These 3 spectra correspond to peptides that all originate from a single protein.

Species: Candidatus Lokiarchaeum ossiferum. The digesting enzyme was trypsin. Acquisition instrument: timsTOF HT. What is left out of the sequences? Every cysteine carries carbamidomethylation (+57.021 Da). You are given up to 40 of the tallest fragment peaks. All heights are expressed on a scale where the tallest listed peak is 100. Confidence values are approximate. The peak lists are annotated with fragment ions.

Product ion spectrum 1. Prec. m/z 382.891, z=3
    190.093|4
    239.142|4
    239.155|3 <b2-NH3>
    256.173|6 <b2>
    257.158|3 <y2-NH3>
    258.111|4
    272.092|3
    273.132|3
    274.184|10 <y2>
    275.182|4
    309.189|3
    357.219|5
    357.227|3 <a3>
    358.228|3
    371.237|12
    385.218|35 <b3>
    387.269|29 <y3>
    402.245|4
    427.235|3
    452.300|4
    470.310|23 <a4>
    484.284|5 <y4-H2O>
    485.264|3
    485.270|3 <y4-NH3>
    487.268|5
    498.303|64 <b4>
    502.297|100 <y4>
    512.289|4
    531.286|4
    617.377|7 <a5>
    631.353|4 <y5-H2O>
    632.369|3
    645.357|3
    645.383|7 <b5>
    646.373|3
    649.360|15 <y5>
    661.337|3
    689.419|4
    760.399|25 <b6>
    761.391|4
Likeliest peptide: VREIFDIVR, 99%

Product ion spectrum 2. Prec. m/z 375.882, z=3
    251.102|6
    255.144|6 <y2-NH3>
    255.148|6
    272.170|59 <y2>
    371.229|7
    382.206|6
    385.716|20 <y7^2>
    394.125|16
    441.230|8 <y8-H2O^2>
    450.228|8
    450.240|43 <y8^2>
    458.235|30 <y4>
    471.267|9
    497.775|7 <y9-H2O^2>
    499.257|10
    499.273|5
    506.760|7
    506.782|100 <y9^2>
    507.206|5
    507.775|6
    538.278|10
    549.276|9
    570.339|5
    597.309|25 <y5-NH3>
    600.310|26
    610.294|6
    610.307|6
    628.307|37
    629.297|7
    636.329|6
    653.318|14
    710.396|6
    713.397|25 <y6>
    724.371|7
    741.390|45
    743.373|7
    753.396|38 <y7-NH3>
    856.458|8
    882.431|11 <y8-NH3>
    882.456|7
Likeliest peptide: ILEGVRGEPR, 99%

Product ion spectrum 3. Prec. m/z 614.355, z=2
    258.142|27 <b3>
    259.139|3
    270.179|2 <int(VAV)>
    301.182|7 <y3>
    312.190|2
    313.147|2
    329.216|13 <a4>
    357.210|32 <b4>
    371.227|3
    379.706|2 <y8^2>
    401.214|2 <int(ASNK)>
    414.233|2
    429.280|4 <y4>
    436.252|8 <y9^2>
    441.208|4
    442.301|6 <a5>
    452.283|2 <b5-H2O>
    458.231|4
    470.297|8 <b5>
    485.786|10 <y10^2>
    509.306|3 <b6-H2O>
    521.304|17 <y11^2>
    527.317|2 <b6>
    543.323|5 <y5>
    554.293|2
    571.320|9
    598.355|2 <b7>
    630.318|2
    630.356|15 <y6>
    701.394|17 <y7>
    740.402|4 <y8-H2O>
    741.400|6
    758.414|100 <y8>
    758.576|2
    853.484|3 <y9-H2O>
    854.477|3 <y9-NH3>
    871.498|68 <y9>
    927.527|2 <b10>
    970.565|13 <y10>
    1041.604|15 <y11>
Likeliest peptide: SVAVIGASNKPGK, 99%

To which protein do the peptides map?
Acetate--CoA ligase [ADP-forming] I (NEF87_001703, A0ABY6HPG9).

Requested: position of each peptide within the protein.
SVAVIGASNKPGK (17-29), VREIFDIVR (477-485), ILEGVRGEPR (654-663).

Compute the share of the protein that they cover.
The peptides cover 32 of the 714 residues, i.e. 4%.